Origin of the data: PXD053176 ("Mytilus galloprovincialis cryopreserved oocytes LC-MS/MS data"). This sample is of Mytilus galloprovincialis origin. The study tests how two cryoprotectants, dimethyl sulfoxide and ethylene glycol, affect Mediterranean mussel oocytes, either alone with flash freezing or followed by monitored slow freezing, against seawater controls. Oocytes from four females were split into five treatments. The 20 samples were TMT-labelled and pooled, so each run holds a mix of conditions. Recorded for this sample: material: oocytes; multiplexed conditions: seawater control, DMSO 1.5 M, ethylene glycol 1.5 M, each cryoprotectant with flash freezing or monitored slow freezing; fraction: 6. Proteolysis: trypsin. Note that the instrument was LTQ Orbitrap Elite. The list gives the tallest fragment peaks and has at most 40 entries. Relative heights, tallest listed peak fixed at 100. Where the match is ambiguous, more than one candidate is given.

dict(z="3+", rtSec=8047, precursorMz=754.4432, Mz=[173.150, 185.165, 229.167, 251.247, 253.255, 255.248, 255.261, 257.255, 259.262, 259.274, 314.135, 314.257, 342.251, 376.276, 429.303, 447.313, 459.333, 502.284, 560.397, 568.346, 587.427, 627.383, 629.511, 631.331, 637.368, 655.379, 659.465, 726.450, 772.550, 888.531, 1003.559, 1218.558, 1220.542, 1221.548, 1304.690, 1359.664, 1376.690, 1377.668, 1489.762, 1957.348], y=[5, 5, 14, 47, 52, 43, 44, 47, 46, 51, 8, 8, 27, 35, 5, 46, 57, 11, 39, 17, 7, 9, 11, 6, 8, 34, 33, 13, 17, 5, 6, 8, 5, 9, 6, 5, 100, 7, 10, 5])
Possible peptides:
* [TMT6plex]-K[TMT6plex]WDDSGNDIIVLAK[TMT6plex], probability 0.99
Formula: C94[13C]12H172N21[15N]3O29
Monoisotopic mass: 2260.3036 Da
Precursor mass error: +1.9 ppm
Explained intensity: 36%
Bonds covered: 10 of 13
Protein match: Catenin alpha-like (AM593_09230, A0A3L5TRQ9)
Stretches of unproven order: W2-D3, S5-N7
Fragment annotation: 376.276 y1, 429.303 y2-H2O, 447.313 y2, 502.284 b4 2+, 560.397 y3, 587.427 b1, 631.331 b7 2+, 659.465 y4, 772.550 y5, 888.531 b3, 1003.559 b4, 1359.664 b8-NH3, 1376.690 b8, 1489.762 b9